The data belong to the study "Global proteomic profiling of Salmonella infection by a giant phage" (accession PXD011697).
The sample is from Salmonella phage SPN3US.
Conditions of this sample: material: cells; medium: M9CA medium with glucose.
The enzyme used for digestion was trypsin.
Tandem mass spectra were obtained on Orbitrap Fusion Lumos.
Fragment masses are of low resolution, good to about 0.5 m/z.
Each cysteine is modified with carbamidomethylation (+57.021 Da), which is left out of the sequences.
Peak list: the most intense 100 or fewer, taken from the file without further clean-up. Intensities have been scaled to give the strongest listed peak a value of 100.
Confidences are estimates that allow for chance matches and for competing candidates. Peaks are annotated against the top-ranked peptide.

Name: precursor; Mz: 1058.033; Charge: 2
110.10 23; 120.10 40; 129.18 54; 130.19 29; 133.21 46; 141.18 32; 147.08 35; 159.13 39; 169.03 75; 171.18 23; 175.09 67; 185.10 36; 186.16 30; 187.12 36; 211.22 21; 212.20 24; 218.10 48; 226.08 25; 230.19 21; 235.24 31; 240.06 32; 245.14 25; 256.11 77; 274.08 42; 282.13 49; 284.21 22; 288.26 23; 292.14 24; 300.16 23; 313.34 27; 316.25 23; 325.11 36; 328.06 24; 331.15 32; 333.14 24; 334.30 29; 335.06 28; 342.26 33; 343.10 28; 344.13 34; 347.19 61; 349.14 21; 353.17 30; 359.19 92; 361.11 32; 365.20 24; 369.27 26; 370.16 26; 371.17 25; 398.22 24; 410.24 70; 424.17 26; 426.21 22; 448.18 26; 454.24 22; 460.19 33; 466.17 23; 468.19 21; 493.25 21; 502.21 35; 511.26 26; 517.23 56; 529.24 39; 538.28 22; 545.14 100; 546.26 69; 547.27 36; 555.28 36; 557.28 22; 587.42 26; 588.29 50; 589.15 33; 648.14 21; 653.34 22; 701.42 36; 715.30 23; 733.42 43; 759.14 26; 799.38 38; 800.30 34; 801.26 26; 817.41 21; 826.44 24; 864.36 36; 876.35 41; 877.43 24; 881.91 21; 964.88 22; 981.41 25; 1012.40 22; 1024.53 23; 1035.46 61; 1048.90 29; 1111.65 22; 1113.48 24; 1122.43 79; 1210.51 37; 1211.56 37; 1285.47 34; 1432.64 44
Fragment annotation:
359.19,y3
1122.43,y11
256.11,b3-H2O
175.09,y1 or a2
1035.46,y10
517.23,y5
588.29,y6
1432.64,y13
274.08,b3
120.10,Imm-F
185.10,b2-H2O
864.36,y8
555.28,b6
701.42,y7
1285.47,y12
460.19,y4
353.17,b4-H2O
1048.90,precursor-H2O^2+
424.17,b5-H2O
371.17,b4
245.14,y2-NH3
What it could be:
- TTAPALQFYSGNYLAGTPSR: 0.99
Mods: none; Calculated mass: 2114.0433 Da; Share of listed intensity explained: 28%; Bonds covered: 13 of 19; Residues the ladder does not order: T1-A3, A5-L6, G11-N12, P18-R20